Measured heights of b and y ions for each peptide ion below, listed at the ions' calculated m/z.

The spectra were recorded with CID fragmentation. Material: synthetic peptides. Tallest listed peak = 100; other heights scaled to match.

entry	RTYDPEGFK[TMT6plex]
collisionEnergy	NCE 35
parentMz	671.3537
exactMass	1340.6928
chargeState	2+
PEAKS
1. 376.276 | 4% (y1)
2. 421.219 | 1% (b3)
3. 523.344 | 2% (y2)
4. 536.246 | 100% (b4)
5. 580.366 | 10% (y3)
6. 593.303 | 2% (y8++)
7. 633.299 | 2% (b5)
8. 762.342 | 5% (b6)
9. 806.461 | 98% (y5)
10. 1185.599 | 3% (y8)

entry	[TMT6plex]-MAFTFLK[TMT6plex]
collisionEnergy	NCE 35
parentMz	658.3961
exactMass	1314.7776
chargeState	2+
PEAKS
1. 361.211 | 60% (b1)
2. 376.276 | 56% (y1)
3. 432.248 | 67% (b2)
4. 489.360 | 48% (y2)
5. 579.316 | 94% (b3)
6. 636.428 | 100% (y3)
7. 680.364 | 33% (b4)
8. 737.476 | 67% (y4)
9. 827.432 | 38% (b5)
10. 884.544 | 75% (y5)
11. 940.516 | 37% (b6)
12. 955.581 | 83% (y6)

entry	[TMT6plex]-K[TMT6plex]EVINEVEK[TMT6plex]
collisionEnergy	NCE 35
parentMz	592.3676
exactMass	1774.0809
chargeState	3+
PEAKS
1. 294.218 | 3% (b1++)
2. 302.697 | 3% (y3++)
3. 358.739 | 100% (b2++)
4. 367.218 | 1% (y4++)
5. 376.276 | 44% (y1)
6. 408.273 | 90% (b3++)
7. 424.240 | 1% (y5++)
8. 464.815 | 64% (b4++)
9. 505.318 | 72% (y2)
10. 521.837 | 56% (b5++)
11. 530.316 | 3% (y7++)
12. 586.358 | 96% (b6++)
13. 587.428 | 2% (b1)
14. 604.387 | 48% (y3)
15. 635.892 | 56% (b7++)
16. 700.414 | 33% (b8++)
17. 716.471 | 8% (b2)
18. 733.429 | 24% (y4)
19. 815.539 | 9% (b3)
20. 847.472 | 51% (y5)
21. 928.623 | 7% (b4)
22. 960.556 | 15% (y6)
23. 1042.666 | 3% (b5)
24. 1059.625 | 7% (y7)
25. 1171.709 | 3% (b6)
26. 1188.667 | 3% (y8)
27. 1399.820 | 1% (b8)

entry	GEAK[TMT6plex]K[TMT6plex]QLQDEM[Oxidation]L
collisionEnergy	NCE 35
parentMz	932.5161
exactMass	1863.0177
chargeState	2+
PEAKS
1. 550.845 | 3% (b6++)
2. 607.387 | 7% (b7++)
3. 615.366 | 5% (b4)
4. 651.265 | 2% (y5)
5. 671.416 | 17% (b8++)
6. 728.930 | 100% (b9++)
7. 764.349 | 2% (y6)
8. 793.451 | 54% (b10++)
9. 803.966 | 5% (y9++)
10. 839.484 | 30% (y10++)
11. 866.969 | 31% (b11++)
12. 892.408 | 8% (y7)
13. 904.005 | 4% (y11++)
14. 972.624 | 5% (b5)
15. 1100.683 | 5% (b6)
16. 1213.767 | 6% (b7)
17. 1249.666 | 3% (y8)
18. 1341.825 | 1% (b8)
19. 1456.852 | 1% (b9)

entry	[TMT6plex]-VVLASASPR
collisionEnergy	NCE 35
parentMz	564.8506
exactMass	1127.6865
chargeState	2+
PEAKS
1. 175.119 | 5% (y1)
2. 272.172 | 9% (y2)
3. 329.239 | 50% (b1)
4. 359.204 | 4% (y3)
5. 428.307 | 33% (b2)
6. 430.241 | 5% (y4)
7. 517.273 | 14% (y5)
8. 541.391 | 30% (b3)
9. 588.310 | 26% (y6)
10. 612.428 | 23% (b4)
11. 699.460 | 17% (b5)
12. 701.394 | 48% (y7)
13. 770.497 | 18% (b6)
14. 800.462 | 100% (y8)
15. 857.529 | 55% (b7)
16. 954.582 | 6% (b8)

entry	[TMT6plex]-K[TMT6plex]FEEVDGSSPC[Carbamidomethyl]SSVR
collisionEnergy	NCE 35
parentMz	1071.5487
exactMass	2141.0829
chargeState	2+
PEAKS
1. 587.428 | 9% (b1)
2. 675.869 | 2% (b8++)
3. 705.335 | 9% (y6)
4. 734.497 | 3% (b2)
5. 792.367 | 5% (y7)
6. 847.927 | 3% (b11++)
7. 863.539 | 7% (b3)
8. 934.959 | 5% (b13++)
9. 936.420 | 100% (y9)
10. 992.582 | 18% (b4)
11. 1051.447 | 9% (y10)
12. 1091.650 | 6% (b5)
13. 1150.516 | 5% (y11)
14. 1206.677 | 91% (b6)
15. 1263.698 | 1% (b7)
16. 1279.558 | 10% (y12)
17. 1350.731 | 1% (b8)
18. 1408.601 | 2% (y13)
19. 1437.763 | 3% (b9)
20. 1555.669 | 11% (y14)
21. 1694.846 | 1% (b11)
22. 1868.910 | 1% (b13)
23. 1967.979 | 5% (b14)

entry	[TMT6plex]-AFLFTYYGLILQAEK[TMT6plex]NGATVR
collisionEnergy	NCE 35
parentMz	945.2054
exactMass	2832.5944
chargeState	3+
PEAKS
1. 301.207 | 21% (b1)
2. 375.235 | 6% (y3)
3. 446.272 | 5% (y4)
4. 448.276 | 44% (b2)
5. 487.801 | 33% (y7++)
6. 503.294 | 22% (y5)
7. 552.322 | 10% (y8++)
8. 561.360 | 48% (b3)
9. 587.841 | 11% (y9++)
10. 617.337 | 21% (y6)
11. 651.870 | 21% (y10++)
12. 708.428 | 78% (b4)
13. 764.954 | 17% (y12++)
14. 809.476 | 52% (b5)
15. 821.496 | 19% (y13++)
16. 850.007 | 27% (y14++)
17. 931.539 | 22% (y15++)
18. 972.539 | 56% (b6)
19. 974.594 | 33% (y7)
20. 1013.070 | 19% (y16++)
21. 1063.594 | 67% (y17++)
22. 1103.637 | 35% (y8)
23. 1109.140 | 21% (b15++)
24. 1135.603 | 29% (b7)
25. 1137.128 | 63% (y18++)
26. 1166.161 | 16% (b16++)
27. 1174.674 | 54% (y9)
28. 1192.624 | 70% (b8)
29. 1193.670 | 100% (y19++)
30. 1194.672 | 43% (b17++)
31. 1230.191 | 36% (b18++)
32. 1267.204 | 79% (y20++)
33. 1280.714 | 19% (b19++)
34. 1302.733 | 87% (y10)
35. 1305.708 | 46% (b9)
36. 1330.249 | 29% (b20++)
37. 1415.817 | 51% (y11)
38. 1418.792 | 22% (b10)
39. 1528.901 | 17% (y12)
40. 1531.876 | 13% (b11)
41. 1641.985 | 3% (y13)
42. 1659.935 | 10% (b12)
43. 1699.006 | 11% (y14)
44. 1730.972 | 8% (b13)
45. 1860.015 | 5% (b14)
46. 1862.070 | 6% (y15)

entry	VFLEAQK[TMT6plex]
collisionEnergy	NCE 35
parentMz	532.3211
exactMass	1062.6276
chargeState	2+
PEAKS
1. 247.144 | 32% (b2)
2. 352.711 | 3% (y4++)
3. 360.228 | 21% (b3)
4. 376.276 | 89% (y1)
5. 409.253 | 79% (y5++)
6. 482.787 | 14% (y6++)
7. 489.271 | 39% (b4)
8. 504.334 | 100% (y2)
9. 560.308 | 36% (b5)
10. 575.371 | 95% (y3)
11. 688.366 | 36% (b6)
12. 704.414 | 62% (y4)
13. 817.498 | 30% (y5)